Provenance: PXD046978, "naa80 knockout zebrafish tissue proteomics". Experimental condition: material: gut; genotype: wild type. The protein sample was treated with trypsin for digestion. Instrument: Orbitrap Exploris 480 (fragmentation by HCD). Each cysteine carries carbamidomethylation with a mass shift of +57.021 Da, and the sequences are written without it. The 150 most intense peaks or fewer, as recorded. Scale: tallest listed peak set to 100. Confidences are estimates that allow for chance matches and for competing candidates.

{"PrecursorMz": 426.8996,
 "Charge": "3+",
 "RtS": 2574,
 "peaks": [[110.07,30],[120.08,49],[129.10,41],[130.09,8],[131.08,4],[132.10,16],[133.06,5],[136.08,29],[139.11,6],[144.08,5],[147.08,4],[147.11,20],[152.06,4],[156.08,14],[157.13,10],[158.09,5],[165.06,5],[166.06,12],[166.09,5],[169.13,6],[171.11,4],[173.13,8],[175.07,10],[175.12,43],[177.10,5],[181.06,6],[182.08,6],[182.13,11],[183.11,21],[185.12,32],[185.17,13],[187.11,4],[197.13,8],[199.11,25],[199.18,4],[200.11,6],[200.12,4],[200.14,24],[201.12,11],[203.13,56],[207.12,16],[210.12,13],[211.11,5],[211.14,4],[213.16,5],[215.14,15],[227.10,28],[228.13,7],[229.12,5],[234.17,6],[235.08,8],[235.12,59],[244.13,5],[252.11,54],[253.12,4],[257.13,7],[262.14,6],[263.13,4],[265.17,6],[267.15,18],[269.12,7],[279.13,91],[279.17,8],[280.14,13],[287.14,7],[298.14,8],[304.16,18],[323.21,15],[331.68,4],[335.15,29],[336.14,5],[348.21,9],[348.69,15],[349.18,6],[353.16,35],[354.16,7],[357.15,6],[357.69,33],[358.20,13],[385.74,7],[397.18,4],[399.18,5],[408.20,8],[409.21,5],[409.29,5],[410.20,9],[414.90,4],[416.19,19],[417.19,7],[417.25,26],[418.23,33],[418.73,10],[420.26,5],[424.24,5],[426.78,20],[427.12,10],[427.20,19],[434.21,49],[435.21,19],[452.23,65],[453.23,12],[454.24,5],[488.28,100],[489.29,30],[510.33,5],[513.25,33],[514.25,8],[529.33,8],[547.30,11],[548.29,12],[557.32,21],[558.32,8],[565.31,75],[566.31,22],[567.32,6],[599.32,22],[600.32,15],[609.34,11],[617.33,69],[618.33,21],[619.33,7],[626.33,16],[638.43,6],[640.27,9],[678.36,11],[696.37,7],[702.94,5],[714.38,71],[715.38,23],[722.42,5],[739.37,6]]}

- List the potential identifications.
  NHTVLPEALER
P(correct): 0.99

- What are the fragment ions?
  488.28 y4 | 565.31 b5 | 714.38 y6 | 617.33 y5 | 452.23 b4 | 252.11 b2 | 434.21 b4-H2O | 175.12 y1 | 353.16 b3 | 357.69 y6²⁺ | 110.07 H immonium | 489.29 y4 iso1 | 335.15 b3-H2O | 227.10 int(PE) | 417.25 y3 | 199.11 int(PE-CO) | 715.38 y6 iso1 | 599.32 y5-H2O | 566.31 b5 iso1 | 183.11 int(TV-H2O) | 618.33 y5 iso1 | 304.16 y2 | 600.32 y5-H2O iso1 | 348.69 y6-H2O²⁺ | 185.17 int(VL-CO) | 358.20 y6²⁺ iso1 | 548.29 b5-NH3 | 453.23 b4 iso1 | 201.12 int(TV) | 547.30 b5-H2O | 235.08 b2-NH3 | 298.14 int(PEA) | 173.13 int(TV-CO) | 287.14 y2-NH3 | 696.37 y6-H2O | 619.33 y5 iso2 | 354.16 b3 iso1 | 349.18 y6-NH3²⁺ | 213.16 int(VL) | 454.24 b4 iso2 | 158.09 y1-NH3 | 211.14 int(LP) | 331.68 b6²⁺ | 200.12 y3-H2O²⁺

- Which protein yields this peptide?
  Glycogen phosphorylase, muscle form (PYGM, P00489, Oryctolagus cuniculus), residues 377 to 387; the same sequence is also encoded elsewhere (other genes: 4).

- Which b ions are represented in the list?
  b2, b3, b4, b5 and b6.